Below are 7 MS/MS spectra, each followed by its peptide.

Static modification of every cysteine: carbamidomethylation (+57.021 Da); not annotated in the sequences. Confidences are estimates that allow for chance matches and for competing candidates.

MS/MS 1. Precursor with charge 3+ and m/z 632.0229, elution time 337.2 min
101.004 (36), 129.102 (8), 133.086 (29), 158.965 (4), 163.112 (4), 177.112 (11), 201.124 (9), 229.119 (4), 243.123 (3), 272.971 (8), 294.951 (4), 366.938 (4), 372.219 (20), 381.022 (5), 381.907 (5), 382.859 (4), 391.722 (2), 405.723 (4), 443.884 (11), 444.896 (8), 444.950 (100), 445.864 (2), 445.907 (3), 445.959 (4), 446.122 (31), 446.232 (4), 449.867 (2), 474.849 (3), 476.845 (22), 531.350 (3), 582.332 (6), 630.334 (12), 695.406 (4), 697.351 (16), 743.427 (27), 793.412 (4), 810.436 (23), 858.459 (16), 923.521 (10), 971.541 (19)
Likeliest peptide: DIKPQN(+0.98)LLLDPDTAVLK
Certainty: probable, 85%
Other candidates: DIKPQ(+0.98)NLLLDPDTAVLK (outside chance, 15%)
Localization is not certain.
Elemental formula: C85H144N20O28; Error: +0.5 ppm; Measured neutral mass: 1893.047 Da
Identified fragments (first sequence):
129.102: y1-18
201.124: a2
229.119: b2
372.219: y7^2
405.723: b7^2
531.350: y5
697.351: b6
743.427: y7
793.412: b7-17
810.436: b7
858.459: y8
923.521: b8
971.541: y9

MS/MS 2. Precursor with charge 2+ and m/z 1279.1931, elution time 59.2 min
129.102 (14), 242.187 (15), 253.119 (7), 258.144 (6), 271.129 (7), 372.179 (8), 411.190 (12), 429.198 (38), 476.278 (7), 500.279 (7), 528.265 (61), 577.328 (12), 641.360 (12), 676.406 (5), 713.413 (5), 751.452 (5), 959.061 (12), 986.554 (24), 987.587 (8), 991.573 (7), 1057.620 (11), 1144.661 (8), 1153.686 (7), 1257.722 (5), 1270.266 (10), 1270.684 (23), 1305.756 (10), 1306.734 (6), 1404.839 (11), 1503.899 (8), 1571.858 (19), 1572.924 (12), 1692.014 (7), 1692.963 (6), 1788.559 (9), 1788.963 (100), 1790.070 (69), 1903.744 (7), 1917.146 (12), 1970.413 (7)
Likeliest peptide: (+42.01)-VETGVLKPGMVVTFAPVNVTTEVK
Certainty: probable, 90%
Elemental formula: C116H193N27O35S; Error: -6.1 ppm; Measured neutral mass: 2556.372 Da
Identified fragments:
129.102: y1-18
242.187: int. LK
253.119: b2-18
258.144: int. TGV
271.129: b2
372.179: b3
411.190: b4-18
429.198: b4
476.278: y4
528.265: b5
577.328: y5
641.360: b6
986.554: y9
1270.684: p-17^2
1571.858: b15
1788.963: y17

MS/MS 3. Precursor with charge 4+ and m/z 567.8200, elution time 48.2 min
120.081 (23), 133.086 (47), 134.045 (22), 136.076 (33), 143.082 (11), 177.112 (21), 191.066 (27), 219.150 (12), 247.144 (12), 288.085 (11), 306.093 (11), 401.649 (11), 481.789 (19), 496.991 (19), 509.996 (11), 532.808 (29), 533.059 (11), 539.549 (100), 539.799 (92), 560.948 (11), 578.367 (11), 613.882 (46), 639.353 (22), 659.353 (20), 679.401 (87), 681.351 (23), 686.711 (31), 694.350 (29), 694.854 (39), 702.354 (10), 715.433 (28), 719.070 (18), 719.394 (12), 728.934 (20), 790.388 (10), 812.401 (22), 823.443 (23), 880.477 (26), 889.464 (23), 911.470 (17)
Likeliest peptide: LPAAGVGDMVMATVKKGKPELR
Certainty: probable, 90%
Elemental formula: C99H174N28O28S2; Error: +0.7 ppm; Measured neutral mass: 2267.251 Da
Identified fragments:
539.549: y21^4
539.799: y21^4 13C
578.367: y10^2
613.882: y11^2
639.353: y18^3
679.401: y12^2
681.351: b8
686.711: y20^3
719.070: y21^3
728.934: y13^2
812.401: b9
880.477: y16^2
911.470: b10

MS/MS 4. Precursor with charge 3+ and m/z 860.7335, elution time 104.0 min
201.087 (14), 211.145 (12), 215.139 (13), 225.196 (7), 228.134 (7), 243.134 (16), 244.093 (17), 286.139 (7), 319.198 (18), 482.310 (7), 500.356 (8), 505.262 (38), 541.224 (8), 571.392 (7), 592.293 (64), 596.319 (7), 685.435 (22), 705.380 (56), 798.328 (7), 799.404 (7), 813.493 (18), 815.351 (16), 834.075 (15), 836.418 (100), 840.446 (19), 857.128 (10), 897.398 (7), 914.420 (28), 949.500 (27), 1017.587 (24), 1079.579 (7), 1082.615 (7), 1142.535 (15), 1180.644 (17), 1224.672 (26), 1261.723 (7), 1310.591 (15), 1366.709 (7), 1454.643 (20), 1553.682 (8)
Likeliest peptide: (+42.01)-AETSDVANAVLDGADCIMLSGETAK
Certainty: probable, 90%
Elemental formula: C105H174N28O43S2; Error: +2.2 ppm; Measured neutral mass: 2579.179 Da
Identified fragments:
244.093: int. DGA
286.139: int. DVA
319.198: y3
505.262: y5
592.293: y6
705.380: y7
836.418: y8
949.500: y9

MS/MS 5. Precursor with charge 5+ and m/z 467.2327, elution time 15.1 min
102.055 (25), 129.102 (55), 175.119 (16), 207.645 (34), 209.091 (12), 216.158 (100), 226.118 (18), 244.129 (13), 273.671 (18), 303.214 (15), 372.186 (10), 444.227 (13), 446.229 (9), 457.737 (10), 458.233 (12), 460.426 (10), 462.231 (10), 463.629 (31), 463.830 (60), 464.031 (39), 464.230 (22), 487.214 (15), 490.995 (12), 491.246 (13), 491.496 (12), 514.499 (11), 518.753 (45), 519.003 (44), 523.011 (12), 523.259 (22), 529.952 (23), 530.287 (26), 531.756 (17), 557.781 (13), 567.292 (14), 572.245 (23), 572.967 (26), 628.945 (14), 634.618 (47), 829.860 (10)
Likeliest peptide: DKQDEEQRLKEEEEDKKR
Certainty: secure, 99%
Elemental formula: C94H158N30O39; Error: -1.3 ppm; Measured neutral mass: 2331.127 Da
Identified fragments:
102.055: imm E
175.119: y1
207.645: y3-17^2
216.158: y3^2
226.118: b2-18
244.129: b2
273.671: y4^2
303.214: y2
372.186: b3
444.227: y17^5
458.233: y7-18^2
463.629: p-18^5
463.830: p-17^5
464.031: p-17^5 13C
464.230: p-17^5 13C2
487.214: b4
529.952: y12^3
530.287: y12^3 13C
531.756: y8^2
572.967: y13^3
634.618: b15^3

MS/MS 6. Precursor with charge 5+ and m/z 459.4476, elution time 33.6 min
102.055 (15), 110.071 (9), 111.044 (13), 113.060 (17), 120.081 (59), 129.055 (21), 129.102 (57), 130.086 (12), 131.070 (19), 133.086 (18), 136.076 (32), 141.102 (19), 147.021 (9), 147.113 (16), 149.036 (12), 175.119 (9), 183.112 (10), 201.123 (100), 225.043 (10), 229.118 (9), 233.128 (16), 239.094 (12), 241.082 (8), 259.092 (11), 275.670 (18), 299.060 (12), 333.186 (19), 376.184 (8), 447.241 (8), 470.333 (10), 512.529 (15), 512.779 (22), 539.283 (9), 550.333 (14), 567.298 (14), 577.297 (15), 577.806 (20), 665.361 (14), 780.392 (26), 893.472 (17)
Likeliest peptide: DLEEVKAKVQPYLDDFQKK
Certainty: probable, 90%
Elemental formula: C104H165N25O33; Error: +0.6 ppm; Measured neutral mass: 2292.202 Da
Identified fragments:
102.055: imm E
120.081: imm F
129.102: y1-18
130.086: y1-17
136.076: imm Y
147.113: y1
201.123: a2
229.118: b2
241.082: int. EE-18
259.092: int. EE
275.670: y4^2
333.186: y5^2
447.241: y7^2
550.333: y4
577.297: y9^2
665.361: y5
780.392: y6
893.472: y7

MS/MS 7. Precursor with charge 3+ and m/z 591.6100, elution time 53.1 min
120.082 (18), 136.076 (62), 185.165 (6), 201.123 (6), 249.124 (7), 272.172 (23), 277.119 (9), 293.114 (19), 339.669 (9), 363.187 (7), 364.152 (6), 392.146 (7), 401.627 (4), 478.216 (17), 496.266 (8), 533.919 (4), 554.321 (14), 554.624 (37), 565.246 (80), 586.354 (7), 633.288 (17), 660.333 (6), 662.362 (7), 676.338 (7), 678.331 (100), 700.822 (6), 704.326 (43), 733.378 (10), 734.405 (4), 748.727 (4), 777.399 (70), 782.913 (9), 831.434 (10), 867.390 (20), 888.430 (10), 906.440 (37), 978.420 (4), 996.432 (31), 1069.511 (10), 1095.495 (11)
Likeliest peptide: FQ(+0.98)DLGAAYEVLSDSEK
Certainty: secure, 99%
Elemental formula: C78H117N17O30; Error: -4.0 ppm; Measured neutral mass: 1771.808 Da
Identified fragments:
120.082: imm F
136.076: imm Y
201.123: int. LS
249.124: a2
277.119: b2
293.114: int. YE
339.669: y6^2
363.187: y3
364.152: a3
392.146: b3
478.216: y4
565.246: y5
633.288: b6
678.331: y6
704.326: b7
777.399: y7
867.390: b8
888.430: y8-18
906.440: y8
978.420: b9-18
996.432: b9
1069.511: y9
1095.495: b10

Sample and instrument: The sample is from Homo sapiens. Proteolytic enzyme: trypsin. Fragmentation = HCD.